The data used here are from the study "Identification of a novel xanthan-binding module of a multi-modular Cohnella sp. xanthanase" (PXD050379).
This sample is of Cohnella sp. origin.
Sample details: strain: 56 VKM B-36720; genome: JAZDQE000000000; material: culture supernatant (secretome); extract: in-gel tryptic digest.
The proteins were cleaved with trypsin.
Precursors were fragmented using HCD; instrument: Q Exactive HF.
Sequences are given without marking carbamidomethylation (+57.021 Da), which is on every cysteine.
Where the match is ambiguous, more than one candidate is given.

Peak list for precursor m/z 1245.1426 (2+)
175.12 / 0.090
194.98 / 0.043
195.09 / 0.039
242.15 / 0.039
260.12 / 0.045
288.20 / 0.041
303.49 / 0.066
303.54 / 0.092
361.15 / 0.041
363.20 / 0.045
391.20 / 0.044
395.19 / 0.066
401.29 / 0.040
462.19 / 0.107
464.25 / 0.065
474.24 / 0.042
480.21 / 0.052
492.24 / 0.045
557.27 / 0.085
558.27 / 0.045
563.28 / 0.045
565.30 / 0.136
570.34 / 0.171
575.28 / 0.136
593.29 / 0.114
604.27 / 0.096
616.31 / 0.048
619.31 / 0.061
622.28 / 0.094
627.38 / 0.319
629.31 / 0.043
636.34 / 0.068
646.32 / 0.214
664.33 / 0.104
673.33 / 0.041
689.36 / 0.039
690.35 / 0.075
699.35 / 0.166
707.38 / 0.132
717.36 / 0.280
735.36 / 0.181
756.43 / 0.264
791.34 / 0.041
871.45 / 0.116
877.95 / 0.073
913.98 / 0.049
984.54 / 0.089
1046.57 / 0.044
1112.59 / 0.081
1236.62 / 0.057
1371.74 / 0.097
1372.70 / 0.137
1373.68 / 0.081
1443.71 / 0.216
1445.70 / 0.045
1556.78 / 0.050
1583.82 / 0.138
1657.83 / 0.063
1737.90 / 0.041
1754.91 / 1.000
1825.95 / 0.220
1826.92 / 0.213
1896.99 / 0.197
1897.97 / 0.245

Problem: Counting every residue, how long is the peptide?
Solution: It contains 23 residues.

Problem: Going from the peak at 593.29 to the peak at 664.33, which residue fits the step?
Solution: Delta = 71.04; match: alanine (A) (residue mass 71.04).

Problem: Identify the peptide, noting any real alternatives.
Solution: TTGYGIAAPTLAEMQLDEPELIR (confidence 0.99)

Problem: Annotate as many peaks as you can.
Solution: 175.12: y1, 242.15: internal-QL, 260.12: b3, 288.20: y2, 391.20: internal-GYGI, 401.29: y3, 462.19: b5-H2O, 480.21: b5, 565.30: a6, 575.28: b6-H2O, 593.29: b6, 627.38: y5, 636.34: a7, 646.32: b7-H2O, 664.33: b7, 707.38: a8, 717.36: b8-H2O, 735.36: b8, 756.43: y6, 871.45: y7, 877.95: y15(2+), 984.54: y8, 1046.57: b11, 1112.59: y9, 1236.62: parent-NH3(2+), 1372.70: y11, 1443.71: y12, 1556.78: y13, 1657.83: y14, 1737.90: y15-NH3, 1754.91: y15, 1825.95: y16, 1896.99: y17